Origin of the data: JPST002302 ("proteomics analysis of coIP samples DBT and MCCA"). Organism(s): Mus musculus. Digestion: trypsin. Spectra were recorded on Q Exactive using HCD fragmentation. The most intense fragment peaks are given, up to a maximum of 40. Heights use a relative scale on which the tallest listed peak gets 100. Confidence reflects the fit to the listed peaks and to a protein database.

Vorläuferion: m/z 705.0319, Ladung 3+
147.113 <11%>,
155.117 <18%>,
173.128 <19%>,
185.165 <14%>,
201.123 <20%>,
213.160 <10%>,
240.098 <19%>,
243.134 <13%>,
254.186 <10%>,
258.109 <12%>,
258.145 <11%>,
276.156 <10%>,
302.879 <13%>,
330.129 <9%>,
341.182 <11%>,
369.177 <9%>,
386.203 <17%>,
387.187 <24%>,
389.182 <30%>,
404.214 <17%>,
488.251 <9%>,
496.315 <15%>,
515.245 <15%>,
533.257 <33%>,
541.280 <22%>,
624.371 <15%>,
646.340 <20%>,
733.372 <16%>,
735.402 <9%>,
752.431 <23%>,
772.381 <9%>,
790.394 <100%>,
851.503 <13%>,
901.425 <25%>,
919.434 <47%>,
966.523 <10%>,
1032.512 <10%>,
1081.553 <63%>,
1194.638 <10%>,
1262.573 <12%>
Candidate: [Delta:H(2)C(2)]-VKLEQQVDDLEGSLEQEK
P(correct): 90%
PTMs: an acetaldehyde adduct on the N-terminus | Theoretical neutral mass: 2112.0586 Da | Precursor error: +7.2 ppm | Share of listed intensity explained: 85% | Bond coverage: 15 of 17 | Observed mass: 2112.074 Da
Assignments: y1 (147.113) | int. SL-CO (173.128) | int. SL (201.123) | int. EQ-H2O (240.098) | int. LE (243.134) | b2 (254.186) | int. EQ (258.109) | y2-H2O (258.145) | y2 (276.156) | int. VDD (330.129) | y3-H2O (386.203) | y3-NH3 (387.187) | y3 (404.214) | b4 (496.315) | y4-H2O (515.245) | y4 (533.257) | b9^2 (541.280) | b5 (624.371) | y5 (646.340) | y6 (733.372) | b6-NH3 (735.402) | b6 (752.431) | y7-H2O (772.381) | y7 (790.394) | b7 (851.503) | y8-H2O (901.425) | y8 (919.434) | b8 (966.523) | y9 (1032.512) | b9 (1081.553) | b10 (1194.638) | y11 (1262.573)